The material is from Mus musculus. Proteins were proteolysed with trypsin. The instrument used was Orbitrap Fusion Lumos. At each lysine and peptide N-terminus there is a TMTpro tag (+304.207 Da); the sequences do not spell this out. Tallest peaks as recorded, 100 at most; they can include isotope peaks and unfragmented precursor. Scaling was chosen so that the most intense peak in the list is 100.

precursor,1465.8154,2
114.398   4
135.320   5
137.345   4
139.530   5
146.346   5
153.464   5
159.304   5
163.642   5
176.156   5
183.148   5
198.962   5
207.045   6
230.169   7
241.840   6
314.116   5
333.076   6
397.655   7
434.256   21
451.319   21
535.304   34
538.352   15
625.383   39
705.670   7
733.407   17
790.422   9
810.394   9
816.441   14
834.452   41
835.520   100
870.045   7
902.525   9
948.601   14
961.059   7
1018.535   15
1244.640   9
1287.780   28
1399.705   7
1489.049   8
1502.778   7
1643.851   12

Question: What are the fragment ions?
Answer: 451.32: y1 +K, 538.35: y2 +S, 625.38: y3 +S, 835.52: y5 +PI, 948.60: y6 +I, 1287.78: y9 +PLE, 434.26: b1 +E, 535.30: b2 +T, 733.41: b4 +PT, 834.45: b5 +T, 1018.54: b7 +PS, 1244.64: b9 +PE, 1643.85: b14, 816.44: b5-H2O

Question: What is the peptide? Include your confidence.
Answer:
- ETPTTPSPEGVTAAPLEIPISSK, firm

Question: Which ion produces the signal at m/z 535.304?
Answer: That peak, m/z 535.304, is b2: the first 2 residues (ET), charge 1+.